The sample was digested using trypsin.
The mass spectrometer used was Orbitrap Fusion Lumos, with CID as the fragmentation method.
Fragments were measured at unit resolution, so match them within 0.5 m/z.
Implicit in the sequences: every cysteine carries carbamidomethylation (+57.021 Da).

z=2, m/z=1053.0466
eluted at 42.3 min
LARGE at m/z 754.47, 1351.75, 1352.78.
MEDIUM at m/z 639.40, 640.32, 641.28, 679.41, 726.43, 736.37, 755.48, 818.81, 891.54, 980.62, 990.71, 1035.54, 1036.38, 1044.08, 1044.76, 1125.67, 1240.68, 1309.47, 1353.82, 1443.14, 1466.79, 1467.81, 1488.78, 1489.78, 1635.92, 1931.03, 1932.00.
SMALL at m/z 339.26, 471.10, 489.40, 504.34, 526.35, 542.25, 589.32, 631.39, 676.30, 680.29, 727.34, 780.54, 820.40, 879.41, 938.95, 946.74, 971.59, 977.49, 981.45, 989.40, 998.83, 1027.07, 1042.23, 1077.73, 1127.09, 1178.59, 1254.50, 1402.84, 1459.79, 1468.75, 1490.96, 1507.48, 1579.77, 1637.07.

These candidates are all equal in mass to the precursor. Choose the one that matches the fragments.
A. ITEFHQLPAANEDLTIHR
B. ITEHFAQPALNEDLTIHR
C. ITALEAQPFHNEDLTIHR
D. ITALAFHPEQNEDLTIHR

The answer is D. The b and y ions that match come to 8 for A, 8 for B, 11 for C and 14 for D.

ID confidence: firm
Identified fragments: 526.35 y4; 639.40 y5; 1125.67 y9; 1351.75 y11; 1488.78 y12; 1635.92 y13; 818.81 y13 2+; 980.62 b9; 1466.79 b13; 1579.77 b14; 1931.03 b17; 589.32 a6; 726.43 a7; 754.47 y6 or b7; 1044.08 parent-H2O 2+; 640.32 y5 isotope; 981.45 b9 isotope; 1352.78 y11 isotope; 1489.78 y12 isotope; 1637.07 y13 isotope; 1932.00 b17 isotope